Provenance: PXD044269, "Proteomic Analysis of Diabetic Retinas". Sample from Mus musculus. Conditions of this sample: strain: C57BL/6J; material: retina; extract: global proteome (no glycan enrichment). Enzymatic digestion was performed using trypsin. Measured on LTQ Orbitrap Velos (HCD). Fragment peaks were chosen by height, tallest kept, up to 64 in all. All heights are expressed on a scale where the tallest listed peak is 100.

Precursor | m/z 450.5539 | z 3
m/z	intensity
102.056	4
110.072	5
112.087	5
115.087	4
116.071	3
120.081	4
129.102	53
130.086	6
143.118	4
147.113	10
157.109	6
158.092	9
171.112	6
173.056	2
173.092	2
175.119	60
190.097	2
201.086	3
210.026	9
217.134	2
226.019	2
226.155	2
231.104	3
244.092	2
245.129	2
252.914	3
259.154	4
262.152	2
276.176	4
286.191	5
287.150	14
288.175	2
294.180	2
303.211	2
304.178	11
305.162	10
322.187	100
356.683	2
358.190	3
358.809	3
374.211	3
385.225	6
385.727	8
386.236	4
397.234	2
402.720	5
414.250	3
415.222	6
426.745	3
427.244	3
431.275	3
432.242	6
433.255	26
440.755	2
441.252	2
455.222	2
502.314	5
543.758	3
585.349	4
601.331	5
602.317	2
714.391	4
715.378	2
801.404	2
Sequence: AKGDAEEM(+15.99)AQRK
Confidence: 0.90
Modified residues: oxidation on M8
Chemical formula: C53H92N18O21S
Theoretical neutral mass: 1348.6405 Da
Error: -0.5 ppm
Explained intensity: 22%
Backbone bonds with an ion: 4 of 11
From protein: Band 4.1-like protein 2 (Epb41l2, O70318)
Location: 124-135
Taxon: Mus musculus
Neutral mass: 1348.640 Da
Stretches of unproven order: A1-M8
Peak annotations:
* 102.056 = immonium E
* 112.087 = immonium R-NH3
* 120.081 = b3-H2O++
* 129.102 = y1-H2O+
* 130.086 = y1-NH3+
* 147.113 = y1+
* 286.191 = y2-NH3+
* 303.211 = y2+
* 414.250 = y3-NH3+
* 431.275 = y3+
* 502.314 = y4+
* 585.349 = y5-CH4SO+
* 714.391 = y6-CH4SO+